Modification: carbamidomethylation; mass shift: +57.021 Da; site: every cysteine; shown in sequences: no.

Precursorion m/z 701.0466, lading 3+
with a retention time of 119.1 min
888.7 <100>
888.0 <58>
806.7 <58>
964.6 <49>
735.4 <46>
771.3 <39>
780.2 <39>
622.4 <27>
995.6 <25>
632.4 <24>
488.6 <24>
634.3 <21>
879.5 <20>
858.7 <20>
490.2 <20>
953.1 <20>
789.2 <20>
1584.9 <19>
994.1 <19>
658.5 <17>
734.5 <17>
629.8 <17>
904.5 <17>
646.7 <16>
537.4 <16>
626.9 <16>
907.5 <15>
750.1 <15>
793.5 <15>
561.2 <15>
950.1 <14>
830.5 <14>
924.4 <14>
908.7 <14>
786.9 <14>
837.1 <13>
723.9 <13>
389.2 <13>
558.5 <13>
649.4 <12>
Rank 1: [Formyl]-GLQYAAQEGLLALQSELLR (40%)
What each peak is: 858.7 [y7]; 735.4 [y13²⁺]; 771.3 [y14²⁺ +A]; 806.7 [y15²⁺ +A]; 888.0 [y16²⁺ +Y]; 490.2 [b4]; 561.2 [b5 +A]; 632.4 [b6 +A]; 622.4 [b12²⁺]; 786.9 [b15²⁺ +LQS]; 907.5 [b17²⁺ +EL]

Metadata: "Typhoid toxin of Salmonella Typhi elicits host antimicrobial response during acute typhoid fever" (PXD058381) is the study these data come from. The sample under study is from Homo sapiens. Proteolysis: trypsin. Peptides were fragmented with CID and the spectra were recorded on LTQ Orbitrap Elite. Fragments were measured at unit resolution, so match them within 0.5 m/z.